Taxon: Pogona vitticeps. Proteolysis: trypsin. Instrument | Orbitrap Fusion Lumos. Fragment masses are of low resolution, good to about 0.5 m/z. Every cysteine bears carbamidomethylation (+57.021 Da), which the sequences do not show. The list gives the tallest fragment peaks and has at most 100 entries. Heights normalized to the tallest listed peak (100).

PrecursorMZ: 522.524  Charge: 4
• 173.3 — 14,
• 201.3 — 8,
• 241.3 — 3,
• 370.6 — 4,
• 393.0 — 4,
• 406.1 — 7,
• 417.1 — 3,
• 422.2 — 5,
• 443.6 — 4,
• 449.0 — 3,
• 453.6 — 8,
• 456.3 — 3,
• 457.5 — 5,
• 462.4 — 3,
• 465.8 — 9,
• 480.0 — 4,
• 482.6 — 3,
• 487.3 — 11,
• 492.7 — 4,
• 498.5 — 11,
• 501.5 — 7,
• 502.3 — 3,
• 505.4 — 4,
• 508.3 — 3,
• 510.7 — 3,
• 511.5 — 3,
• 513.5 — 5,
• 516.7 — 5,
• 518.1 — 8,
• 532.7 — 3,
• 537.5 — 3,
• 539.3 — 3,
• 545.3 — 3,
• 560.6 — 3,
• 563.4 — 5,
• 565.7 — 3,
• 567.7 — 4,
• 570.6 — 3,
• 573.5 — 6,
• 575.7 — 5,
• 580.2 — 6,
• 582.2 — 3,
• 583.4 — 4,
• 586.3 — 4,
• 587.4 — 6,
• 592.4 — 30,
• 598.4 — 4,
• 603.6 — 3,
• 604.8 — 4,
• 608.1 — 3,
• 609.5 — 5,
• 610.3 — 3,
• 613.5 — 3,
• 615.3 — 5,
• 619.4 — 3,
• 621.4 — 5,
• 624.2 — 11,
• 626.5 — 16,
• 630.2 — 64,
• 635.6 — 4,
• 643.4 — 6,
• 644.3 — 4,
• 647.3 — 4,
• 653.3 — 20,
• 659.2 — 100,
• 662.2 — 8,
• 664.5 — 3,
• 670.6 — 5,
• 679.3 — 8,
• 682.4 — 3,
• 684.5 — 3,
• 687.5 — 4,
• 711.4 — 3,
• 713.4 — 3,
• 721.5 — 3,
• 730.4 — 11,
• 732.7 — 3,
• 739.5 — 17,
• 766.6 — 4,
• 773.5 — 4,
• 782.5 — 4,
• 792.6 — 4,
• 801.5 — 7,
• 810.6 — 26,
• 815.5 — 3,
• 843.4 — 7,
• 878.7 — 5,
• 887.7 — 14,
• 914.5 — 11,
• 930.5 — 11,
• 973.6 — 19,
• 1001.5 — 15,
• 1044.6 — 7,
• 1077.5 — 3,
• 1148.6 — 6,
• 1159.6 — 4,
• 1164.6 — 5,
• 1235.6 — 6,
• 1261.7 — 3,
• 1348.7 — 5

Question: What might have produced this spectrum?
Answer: LSISRENQDAYAIKSYTK (prob. 99%)

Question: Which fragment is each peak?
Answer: 173.3 is a2, 201.3 is b2, 487.3 is y8 2+, 498.5 is y4, 592.4 is y15 3+, 626.5 is y5, 659.2 is y17 3+, 721.5 is y6-H2O, 739.5 is y6, 782.5 is b7-H2O, 792.6 is y7-H2O, 810.6 is y7, 887.7 is y15 2+, 973.6 is y8, 1044.6 is y9, 1159.6 is y10, 1348.7 is b12